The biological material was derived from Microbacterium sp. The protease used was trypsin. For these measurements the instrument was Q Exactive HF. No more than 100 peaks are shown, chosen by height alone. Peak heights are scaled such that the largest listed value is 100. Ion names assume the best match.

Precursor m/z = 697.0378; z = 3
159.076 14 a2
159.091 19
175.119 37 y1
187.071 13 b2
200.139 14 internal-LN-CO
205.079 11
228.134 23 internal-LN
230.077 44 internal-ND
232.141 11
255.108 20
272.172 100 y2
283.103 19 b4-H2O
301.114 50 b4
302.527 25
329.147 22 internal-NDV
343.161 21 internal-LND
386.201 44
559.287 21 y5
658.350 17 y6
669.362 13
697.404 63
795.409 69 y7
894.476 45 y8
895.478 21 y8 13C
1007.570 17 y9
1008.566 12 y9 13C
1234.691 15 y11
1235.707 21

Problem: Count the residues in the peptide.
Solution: The peptide has 20 residues.

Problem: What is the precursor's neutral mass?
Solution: 2088.092 Da, the result of (m/z minus 1.00728) times 3.

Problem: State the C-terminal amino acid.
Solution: R = arginine.

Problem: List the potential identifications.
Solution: ADGGILNDVNLLVHVSAEPR
Confidence: 99%
Could also be: none close